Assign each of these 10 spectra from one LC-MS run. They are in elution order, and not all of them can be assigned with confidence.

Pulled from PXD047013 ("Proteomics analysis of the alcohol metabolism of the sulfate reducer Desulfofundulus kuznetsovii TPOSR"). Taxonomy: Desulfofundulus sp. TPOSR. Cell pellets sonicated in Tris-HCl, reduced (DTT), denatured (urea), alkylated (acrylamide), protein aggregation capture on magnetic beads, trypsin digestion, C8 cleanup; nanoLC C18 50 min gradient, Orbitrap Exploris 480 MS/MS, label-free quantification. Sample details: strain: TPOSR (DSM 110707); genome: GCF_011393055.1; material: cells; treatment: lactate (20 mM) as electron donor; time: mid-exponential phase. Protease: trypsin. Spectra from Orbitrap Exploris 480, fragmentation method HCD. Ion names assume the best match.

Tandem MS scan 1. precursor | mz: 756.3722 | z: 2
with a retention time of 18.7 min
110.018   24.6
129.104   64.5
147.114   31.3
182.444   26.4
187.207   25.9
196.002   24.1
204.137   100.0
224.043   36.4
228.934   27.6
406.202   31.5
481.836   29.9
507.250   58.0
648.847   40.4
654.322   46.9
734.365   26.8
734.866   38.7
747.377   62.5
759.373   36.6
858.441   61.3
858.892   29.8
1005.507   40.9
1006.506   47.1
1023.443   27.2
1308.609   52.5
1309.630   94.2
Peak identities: -
ID: unidentified

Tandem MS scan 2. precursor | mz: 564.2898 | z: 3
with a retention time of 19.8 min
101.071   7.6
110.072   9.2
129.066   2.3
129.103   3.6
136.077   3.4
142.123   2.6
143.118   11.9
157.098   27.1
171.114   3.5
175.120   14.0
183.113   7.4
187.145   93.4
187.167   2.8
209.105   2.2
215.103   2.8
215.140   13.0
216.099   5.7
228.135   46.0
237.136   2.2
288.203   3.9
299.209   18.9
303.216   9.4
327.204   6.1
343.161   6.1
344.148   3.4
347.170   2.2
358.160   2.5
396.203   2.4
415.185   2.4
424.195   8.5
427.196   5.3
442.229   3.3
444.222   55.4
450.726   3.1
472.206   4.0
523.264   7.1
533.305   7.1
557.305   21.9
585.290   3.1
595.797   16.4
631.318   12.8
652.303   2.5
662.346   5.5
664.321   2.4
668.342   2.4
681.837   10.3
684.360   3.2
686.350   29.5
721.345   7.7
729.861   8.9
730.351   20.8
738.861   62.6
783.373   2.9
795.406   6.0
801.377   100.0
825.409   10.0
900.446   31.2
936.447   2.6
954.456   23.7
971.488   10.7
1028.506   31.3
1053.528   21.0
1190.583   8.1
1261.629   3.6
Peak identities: 187.145 -> a2; 738.861 -> y12++; 228.135 -> int. IN; 954.456 -> y7; 1053.528 -> y8; 730.351 -> y12-NH3++; 595.797 -> y9++; 175.120 -> y1; 215.140 -> b2; 631.318 -> y10++; 681.837 -> y11++; 825.409 -> y6; 303.216 -> y2; 110.072 -> Imm-H; 729.861 -> y12-H2O++; 424.195 -> int. NTAH; 1190.583 -> y9; 533.305 -> y4; 795.406 -> y13++; 216.099 -> int. NT; 662.346 -> y5; 1261.629 -> y10; 136.077 -> Imm-Y; 936.447 -> y7-H2O; 209.105 -> int. AH; 237.136 -> int. HV
ID: TINTAHVEYETEKR
Est. probability: 99%
Monoisotopic mass: 1689.8322 Da; Mass error: +9.1 ppm; Matched intensity: 49%; Bonds covered: 12 of 13; Protein match: Elongation factor Tu (tuf, A0A1M6M036); Stretches of unproven order: T11-E12

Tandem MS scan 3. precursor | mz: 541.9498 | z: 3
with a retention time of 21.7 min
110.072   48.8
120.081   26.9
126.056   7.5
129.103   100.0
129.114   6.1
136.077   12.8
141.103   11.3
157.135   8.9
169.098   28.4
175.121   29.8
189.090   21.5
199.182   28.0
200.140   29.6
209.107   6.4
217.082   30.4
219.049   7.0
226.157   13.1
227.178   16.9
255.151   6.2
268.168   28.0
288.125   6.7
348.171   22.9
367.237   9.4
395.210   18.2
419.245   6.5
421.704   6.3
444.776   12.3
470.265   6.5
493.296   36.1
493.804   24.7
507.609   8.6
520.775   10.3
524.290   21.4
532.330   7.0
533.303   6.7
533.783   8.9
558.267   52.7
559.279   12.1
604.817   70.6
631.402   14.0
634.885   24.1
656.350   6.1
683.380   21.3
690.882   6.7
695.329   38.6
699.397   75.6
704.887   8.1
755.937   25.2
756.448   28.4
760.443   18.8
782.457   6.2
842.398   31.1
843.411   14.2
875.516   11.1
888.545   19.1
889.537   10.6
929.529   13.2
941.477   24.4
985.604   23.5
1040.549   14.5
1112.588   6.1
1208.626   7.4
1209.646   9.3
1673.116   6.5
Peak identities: 604.817 -> y10++; 558.267 -> y4; 110.072 -> Imm-H; 695.329 -> y5; 842.398 -> y6; 217.082 -> b2; 175.121 -> y1; 268.168 -> int. PAV; 120.081 -> Imm-F; 941.477 -> y7; 348.171 -> y5++; 189.090 -> a2; 683.380 -> b7; 395.210 -> y3; 1040.549 -> y8; 929.529 -> b9; 136.077 -> Imm-Y; 520.775 -> y8++; 367.237 -> int. PAVV; 533.783 -> b10++; 1208.626 -> y10; 288.125 -> b3; 421.704 -> y6++; 782.457 -> b8; 129.114 -> Imm-R
ID: SEAKPAVVFHYGYR
Est. probability: 99%
Monoisotopic mass: 1622.8205 Da; Mass error: +4.3 ppm; Matched intensity: 44%; Bonds covered: 10 of 13; Protein match: Thiosulfate reductase / polysulfide reductase chain A (SAMN02745219_00144, A0A1M6AHT1); Stretches of unproven order: S1-E2, P5-A6, G12-Y13

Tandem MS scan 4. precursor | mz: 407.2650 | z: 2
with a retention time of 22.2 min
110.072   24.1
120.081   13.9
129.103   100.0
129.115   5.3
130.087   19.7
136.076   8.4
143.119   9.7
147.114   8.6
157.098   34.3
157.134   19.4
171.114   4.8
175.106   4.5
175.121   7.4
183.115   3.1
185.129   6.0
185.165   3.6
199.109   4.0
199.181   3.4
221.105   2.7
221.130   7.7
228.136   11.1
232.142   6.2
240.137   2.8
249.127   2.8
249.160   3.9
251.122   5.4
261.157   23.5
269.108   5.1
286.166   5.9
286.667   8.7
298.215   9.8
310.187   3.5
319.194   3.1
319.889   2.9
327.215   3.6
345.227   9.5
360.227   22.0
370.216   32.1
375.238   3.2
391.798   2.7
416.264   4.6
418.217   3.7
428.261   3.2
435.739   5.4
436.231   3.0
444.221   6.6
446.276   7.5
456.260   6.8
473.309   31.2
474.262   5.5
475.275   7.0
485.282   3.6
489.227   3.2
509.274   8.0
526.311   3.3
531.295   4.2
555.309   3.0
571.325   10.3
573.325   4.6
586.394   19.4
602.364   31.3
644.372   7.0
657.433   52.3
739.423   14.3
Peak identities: 129.103 -> a2; 657.433 -> y7; 157.098 -> b2; 473.309 -> y5; 261.157 -> y3; 360.227 -> y4; 130.087 -> y1-NH3; 586.394 -> y6; 157.134 -> int. AI-CO; 228.136 -> b3; 298.215 -> int. AIL; 143.119 -> int. VA-CO; 147.114 -> y1; 185.129 -> int. AI; 171.114 -> int. VA
ID: GVAILVGGK
Est. probability: 99%
Monoisotopic mass: 812.5120 Da; Mass error: +4.2 ppm; Matched intensity: 53%; Bonds covered: 6 of 8; Stretches of unproven order: G1-V2

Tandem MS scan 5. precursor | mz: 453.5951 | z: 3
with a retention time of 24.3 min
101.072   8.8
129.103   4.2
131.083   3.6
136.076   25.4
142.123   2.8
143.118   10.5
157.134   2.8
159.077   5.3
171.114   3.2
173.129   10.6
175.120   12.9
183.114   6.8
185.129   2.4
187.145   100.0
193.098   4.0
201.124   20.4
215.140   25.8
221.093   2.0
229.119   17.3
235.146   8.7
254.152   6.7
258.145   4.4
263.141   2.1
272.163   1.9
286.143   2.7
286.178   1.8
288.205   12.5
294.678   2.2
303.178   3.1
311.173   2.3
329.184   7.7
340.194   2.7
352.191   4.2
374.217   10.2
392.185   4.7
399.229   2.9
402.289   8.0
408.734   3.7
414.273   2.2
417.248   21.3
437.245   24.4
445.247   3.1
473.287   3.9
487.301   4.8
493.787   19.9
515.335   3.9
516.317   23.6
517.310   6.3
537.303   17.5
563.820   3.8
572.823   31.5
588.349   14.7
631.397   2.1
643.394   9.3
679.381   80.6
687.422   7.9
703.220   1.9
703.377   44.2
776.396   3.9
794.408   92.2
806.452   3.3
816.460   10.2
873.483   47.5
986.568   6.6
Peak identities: 873.483 -> y8; 437.245 -> y8++; 493.787 -> y9++; 537.303 -> y10++; 175.120 -> y1; 816.460 -> y7; 402.289 -> y3; 986.568 -> y9; 517.310 -> y4; 408.734 -> y7++; 157.134 -> a2; 185.129 -> b2; 286.178 -> b3
ID: ALTSLGADLN[Deamidated]KVR
Est. probability: 98%
Monoisotopic mass: 1357.7565 Da; Mass error: +5.1 ppm; Matched intensity: 19%; Bonds covered: 8 of 12; Protein match: ATP-dependent Clp protease ATP-binding subunit ClpC (SAMN02745219_02750, A0A1M6JZ95); Stretches of unproven order: A1-L2, A7-L9, K11-V12

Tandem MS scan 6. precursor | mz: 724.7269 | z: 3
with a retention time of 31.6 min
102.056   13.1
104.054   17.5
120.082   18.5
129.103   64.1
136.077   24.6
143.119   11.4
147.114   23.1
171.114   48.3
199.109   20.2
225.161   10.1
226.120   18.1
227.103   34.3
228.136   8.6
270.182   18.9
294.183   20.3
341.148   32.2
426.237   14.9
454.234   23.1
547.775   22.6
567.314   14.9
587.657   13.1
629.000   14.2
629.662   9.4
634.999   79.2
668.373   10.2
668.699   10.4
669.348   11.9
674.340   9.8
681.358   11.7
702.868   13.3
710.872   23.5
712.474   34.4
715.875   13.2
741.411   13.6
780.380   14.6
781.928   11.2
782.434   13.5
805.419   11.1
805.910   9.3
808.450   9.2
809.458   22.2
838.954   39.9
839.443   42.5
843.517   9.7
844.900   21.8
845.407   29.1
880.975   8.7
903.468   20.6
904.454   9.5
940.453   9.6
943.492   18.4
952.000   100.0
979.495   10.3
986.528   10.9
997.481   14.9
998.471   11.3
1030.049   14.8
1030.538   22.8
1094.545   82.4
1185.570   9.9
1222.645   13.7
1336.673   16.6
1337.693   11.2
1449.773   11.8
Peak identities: -
ID: no confident match

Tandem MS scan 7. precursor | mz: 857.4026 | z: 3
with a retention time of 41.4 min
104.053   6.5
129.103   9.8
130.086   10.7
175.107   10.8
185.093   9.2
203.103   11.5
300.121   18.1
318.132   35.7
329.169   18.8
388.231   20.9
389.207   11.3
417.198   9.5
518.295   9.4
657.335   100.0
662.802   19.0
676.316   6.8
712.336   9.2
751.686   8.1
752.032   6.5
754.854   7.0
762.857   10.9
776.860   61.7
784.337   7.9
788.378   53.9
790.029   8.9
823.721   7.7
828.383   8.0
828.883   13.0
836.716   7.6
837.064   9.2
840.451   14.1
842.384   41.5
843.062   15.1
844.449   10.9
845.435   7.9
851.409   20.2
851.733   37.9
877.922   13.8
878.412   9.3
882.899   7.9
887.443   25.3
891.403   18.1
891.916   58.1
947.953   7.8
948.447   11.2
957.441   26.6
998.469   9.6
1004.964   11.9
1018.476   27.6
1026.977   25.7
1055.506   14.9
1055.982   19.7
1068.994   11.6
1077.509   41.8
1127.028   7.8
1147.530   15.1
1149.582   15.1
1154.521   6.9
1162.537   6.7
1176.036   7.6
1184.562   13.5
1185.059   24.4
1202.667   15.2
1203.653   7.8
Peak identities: 657.335 -> y6; 788.378 -> y7; 1077.509 -> y20++; 851.733 -> p-NH3+++; 318.132 -> b3; 1018.476 -> y9; 1026.977 -> y19++; 887.443 -> y8; 1185.059 -> y22++ isotope; 388.231 -> y3; 851.409 -> p-H2O+++; 329.169 -> y6++; 891.403 -> y16++; 300.121 -> b3-H2O; 1147.530 -> y10; 1184.562 -> y22++; 1068.994 -> y20-NH3++; 203.103 -> b2; 389.207 -> a4; 948.447 -> y17++ isotope; 175.107 -> a2; 998.469 -> y18++; 417.198 -> b4; 185.093 -> b2-H2O; 784.337 -> y14++; 882.899 -> y16-NH3++; 947.953 -> y17++; 1127.028 -> y21++; 823.721 -> y23+++; 1176.036 -> y22-NH3++; 676.316 -> b7; 104.053 -> Imm-M
ID: TTDVTGTITLPEGVEMVMPGDNVR + a calcium ion in place of two protons (+37.947 Da) (site open)
Est. probability: 90%
Protein match: Elongation factor Tu (tuf, A0A1M6M036)

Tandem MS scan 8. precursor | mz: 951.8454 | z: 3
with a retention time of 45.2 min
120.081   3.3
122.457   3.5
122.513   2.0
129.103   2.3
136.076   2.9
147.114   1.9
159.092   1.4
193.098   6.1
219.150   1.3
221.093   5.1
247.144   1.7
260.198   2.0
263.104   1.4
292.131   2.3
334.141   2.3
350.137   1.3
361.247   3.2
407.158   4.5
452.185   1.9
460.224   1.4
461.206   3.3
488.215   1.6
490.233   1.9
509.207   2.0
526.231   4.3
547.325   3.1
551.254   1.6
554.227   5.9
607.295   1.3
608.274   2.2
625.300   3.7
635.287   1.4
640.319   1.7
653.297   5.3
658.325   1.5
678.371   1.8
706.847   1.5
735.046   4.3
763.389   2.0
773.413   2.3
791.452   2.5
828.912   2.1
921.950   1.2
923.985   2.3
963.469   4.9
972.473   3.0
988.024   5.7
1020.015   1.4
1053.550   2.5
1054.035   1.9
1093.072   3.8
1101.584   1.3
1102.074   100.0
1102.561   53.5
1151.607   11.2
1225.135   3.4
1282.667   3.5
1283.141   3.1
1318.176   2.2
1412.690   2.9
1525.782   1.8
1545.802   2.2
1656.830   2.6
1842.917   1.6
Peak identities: 193.098 -> a2; 554.227 -> b5; 988.024 -> y18++; 221.093 -> b2; 407.158 -> b4; 526.231 -> a5; 120.081 -> Imm-F; 361.247 -> y3; 547.325 -> y4; 136.076 -> Imm-Y; 791.452 -> y6; 129.103 -> y1-H2O; 292.131 -> b3; 773.413 -> y13++; 260.198 -> y2; 147.114 -> y1; 678.371 -> y5; 159.092 -> Imm-W
ID: GYADFIPLGASTIPLRGSEDIMWTIK at M+2
Est. probability: 90%
Monoisotopic mass: 2850.4626 Da; Matched intensity: 19%; Bonds covered: 12 of 25; Protein match: Adenylyl-sulfate reductase subunit beta (aprB, A0A6N7ISW7); Stretches of unproven order: G1-Y2, I6-L8, G9-I13, P14-D20

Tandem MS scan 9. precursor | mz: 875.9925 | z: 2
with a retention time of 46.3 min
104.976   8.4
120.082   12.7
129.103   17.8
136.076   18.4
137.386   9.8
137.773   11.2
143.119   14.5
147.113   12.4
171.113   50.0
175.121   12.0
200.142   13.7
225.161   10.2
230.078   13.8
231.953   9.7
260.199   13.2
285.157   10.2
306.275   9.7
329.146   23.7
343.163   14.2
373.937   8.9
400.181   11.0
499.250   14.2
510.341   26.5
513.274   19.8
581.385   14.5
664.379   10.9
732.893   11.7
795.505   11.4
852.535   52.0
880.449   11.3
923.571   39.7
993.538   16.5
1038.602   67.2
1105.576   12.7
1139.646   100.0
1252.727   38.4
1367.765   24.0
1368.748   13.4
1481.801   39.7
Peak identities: 1139.646 -> y11; 1038.602 -> y10; 852.535 -> y8; 171.113 -> b2; 1481.801 -> y14; 923.571 -> y9; 1252.727 -> y12; 510.341 -> y4; 1367.765 -> y13; 329.146 -> int. VND; 129.103 -> y1-H2O; 581.385 -> y5; 143.119 -> a2; 499.250 -> b5; 343.163 -> int. NDL; 230.078 -> int. ND; 260.199 -> y2; 147.113 -> y1; 732.893 -> y14-NH3++; 795.505 -> y7; 285.157 -> int. AVN
ID: VAVNDLTDAGTLAHLLK
Est. probability: 99%
Monoisotopic mass: 1749.9625 Da; Mass error: +4.5 ppm; Matched intensity: 73%; Bonds covered: 13 of 16; Protein match: Glyceraldehyde-3-phosphate dehydrogenase (SAMN02745219_00963, A0A1M6DLS5); Stretches of unproven order: V1-A2, T11-L12, H14-L15

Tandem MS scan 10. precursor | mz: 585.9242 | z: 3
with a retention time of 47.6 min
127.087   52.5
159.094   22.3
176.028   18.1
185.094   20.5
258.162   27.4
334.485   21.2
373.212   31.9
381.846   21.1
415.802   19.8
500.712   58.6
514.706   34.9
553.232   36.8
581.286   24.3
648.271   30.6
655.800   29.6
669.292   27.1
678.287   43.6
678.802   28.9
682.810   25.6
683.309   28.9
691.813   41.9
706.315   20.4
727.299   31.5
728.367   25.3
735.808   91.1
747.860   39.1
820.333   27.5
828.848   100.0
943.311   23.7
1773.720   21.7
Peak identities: 828.848 -> y12++; 735.808 -> y11++; 678.287 -> y10++; 727.299 -> y11-NH3++; 820.333 -> y12-NH3++; 258.162 -> a2; 669.292 -> y10-H2O++; 728.367 -> y5; 581.286 -> y4; 159.094 -> Imm-W
ID: VWDLSYPEFFMQR with a calcium ion in place of two protons (+37.947 Da); the site is not settled
Est. probability: 40%